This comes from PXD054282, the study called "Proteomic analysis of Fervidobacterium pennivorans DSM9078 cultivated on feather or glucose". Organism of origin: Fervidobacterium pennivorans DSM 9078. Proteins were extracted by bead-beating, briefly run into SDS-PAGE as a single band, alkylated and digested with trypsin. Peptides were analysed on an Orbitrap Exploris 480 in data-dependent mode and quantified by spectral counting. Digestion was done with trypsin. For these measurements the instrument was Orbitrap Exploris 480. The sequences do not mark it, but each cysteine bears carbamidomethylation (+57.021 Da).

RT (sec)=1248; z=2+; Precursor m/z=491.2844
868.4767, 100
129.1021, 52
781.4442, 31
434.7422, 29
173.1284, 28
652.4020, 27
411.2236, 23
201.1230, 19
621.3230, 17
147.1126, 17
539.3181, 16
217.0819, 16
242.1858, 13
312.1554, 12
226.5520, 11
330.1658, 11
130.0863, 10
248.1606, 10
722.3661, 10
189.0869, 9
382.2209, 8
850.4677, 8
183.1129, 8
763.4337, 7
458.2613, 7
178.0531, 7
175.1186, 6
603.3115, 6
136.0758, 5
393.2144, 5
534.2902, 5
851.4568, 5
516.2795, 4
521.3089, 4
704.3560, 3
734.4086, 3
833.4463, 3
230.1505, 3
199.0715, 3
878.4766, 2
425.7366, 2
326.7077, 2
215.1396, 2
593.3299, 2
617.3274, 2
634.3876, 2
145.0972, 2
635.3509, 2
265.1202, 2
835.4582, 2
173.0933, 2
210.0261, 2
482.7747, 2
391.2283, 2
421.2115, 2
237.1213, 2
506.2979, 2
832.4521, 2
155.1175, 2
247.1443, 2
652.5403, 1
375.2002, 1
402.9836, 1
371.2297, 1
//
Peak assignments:
mz,ion
147.1126,y1 +K
248.1606,y2 +T
411.2236,y3 +Y
539.3181,y4 +K
652.4020,y5 +L
326.7077,y5^2
781.4442,y6 +E
391.2283,y6^2
868.4767,y7 +S
434.7422,y7^2
201.1230,b2 +IS
330.1658,b3 +E
734.4086,b6 +LKY
835.4582,b7 +T
129.1021,y1-H2O
130.0863,y1-NH3
230.1505,y2-H2O
393.2144,y3-H2O
521.3089,y4-H2O
634.3876,y5-H2O
763.4337,y6-H2O
382.2209,y6-H2O^2
850.4677,y7-H2O
851.4568,y7-NH3
425.7366,y7-H2O^2
183.1129,b2-H2O
312.1554,b3-H2O
173.1284,a2
482.7747,parent-NH3^2
189.0869,SE-CO internal
199.0715,SE-H2O internal
217.0819,SE internal
237.1213,YT-CO internal
242.1858,LK internal
265.1202,YT internal
371.2297,ELK internal
458.2613,SELK internal
506.2979,LKYT internal
534.2902,ELKY internal
136.0758,imm(Y)
Candidates:
  ISELKYTK - high
Chemical formula: C45H76N10O14 | Calculated mass: 980.5542 Da | Explained intensity: 84% | From protein: ABC-type transport system, periplasmic component/surface lipoprotein (Ferpe_0004, H9U9H4) | Position in protein: 312-319 | Organism: Fervidobacterium pennivorans | Precursor neutral mass: 980.554 Da | Stretches of unproven order: none